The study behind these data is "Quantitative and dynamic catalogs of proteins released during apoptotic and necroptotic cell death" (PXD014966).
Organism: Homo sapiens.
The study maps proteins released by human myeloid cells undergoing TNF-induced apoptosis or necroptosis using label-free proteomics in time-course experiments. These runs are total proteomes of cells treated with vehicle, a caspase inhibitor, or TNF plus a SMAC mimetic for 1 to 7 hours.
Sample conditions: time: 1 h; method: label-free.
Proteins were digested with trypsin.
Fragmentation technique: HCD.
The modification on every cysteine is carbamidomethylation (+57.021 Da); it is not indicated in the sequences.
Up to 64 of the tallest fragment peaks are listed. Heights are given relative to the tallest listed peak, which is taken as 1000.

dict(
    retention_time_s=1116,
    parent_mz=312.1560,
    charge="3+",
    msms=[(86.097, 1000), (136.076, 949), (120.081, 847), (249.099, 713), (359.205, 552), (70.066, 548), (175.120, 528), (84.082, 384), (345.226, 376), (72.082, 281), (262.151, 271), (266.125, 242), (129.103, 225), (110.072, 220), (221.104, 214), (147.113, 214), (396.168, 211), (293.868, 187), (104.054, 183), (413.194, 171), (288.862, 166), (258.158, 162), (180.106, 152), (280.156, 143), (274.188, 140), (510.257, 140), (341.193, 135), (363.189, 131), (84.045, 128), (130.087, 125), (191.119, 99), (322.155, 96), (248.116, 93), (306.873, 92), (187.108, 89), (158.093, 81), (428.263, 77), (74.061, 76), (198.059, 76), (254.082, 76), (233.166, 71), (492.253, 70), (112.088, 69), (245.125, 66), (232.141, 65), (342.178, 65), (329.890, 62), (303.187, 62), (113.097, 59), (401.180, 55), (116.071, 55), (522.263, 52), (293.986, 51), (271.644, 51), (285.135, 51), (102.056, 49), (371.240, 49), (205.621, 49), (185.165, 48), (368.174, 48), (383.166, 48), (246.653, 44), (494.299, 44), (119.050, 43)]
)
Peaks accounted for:
y1 +R: 175.120
y2 +S: 262.151
y3 +P: 359.205
y3(2+): 180.106
y4 +Y: 522.263
b2 +QH: 266.125
b3 +F: 413.194
y1-NH3: 158.093
y2-NH3: 245.125
y3-H2O: 341.193
y3-NH3: 342.178
b2-H2O: 248.116
b2-NH3: 249.099
b3-NH3: 396.168
internal HF: 285.135
imm P: 70.066
imm Q-NH3: 84.045
imm H: 110.072
imm R-NH3: 112.088
imm F: 120.081
imm Y: 136.076
Call: QHFYPSR 0.99
Calculated monoisotopic mass: 933.4457 Da | Precursor error: +0.5 ppm | Backbone bonds with an ion: 5 of 6 | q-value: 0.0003 | Protein: Eukaryotic translation initiation factor 4 gamma 1 (EIF4G1, Q04637) | Measured neutral mass: 933.446 Da | Order taken from the database: Q1-H2